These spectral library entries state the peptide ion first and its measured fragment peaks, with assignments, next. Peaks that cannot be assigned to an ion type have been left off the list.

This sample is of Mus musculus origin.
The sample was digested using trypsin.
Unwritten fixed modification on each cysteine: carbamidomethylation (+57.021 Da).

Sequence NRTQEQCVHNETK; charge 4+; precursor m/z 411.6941
pico m/z 101.07, int. 27 imm(Q)
pico m/z 102.06, int. 27 imm(E)
pico m/z 110.07, int. 69 imm(H)
pico m/z 129.10, int. 100 y1-18
pico m/z 130.09, int. 34 y1-17
pico m/z 133.04, int. 17 imm(C(cam))
pico m/z 147.11, int. 52 y1
pico m/z 230.15, int. 11 y2-18
pico m/z 244.09, int. 11 internal NE
pico m/z 248.16, int. 67 y2
pico m/z 252.11, int. 15 internal HN
pico m/z 254.12, int. 36 b2-17
pico m/z 271.15, int. 42 b2
pico m/z 314.66, int. 25 y5(2+)
pico m/z 354.19, int. 11 b3-18
pico m/z 355.17, int. 17 b3-17
pico m/z 359.20, int. 10 y3-18
pico m/z 364.19, int. 20 y6(2+)
pico m/z 372.20, int. 23 b3
pico m/z 381.15, int. 14 internal HNE
pico m/z 435.69, int. 11 y7-17(2+)
pico m/z 444.20, int. 40 y7(2+)
pico m/z 472.26, int. 13 a4
pico m/z 491.25, int. 44 y4
pico m/z 499.23, int. 29 y8-18(2+)
pico m/z 499.72, int. 31 b8-18(2+)
pico m/z 500.26, int. 36 b4
pico m/z 563.75, int. 27 y9-18(2+)
pico m/z 611.28, int. 12 y5-17
pico m/z 628.30, int. 67 y5
pico m/z 727.36, int. 15 y6
pico m/z 887.40, int. 13 y7
P(correct): 99%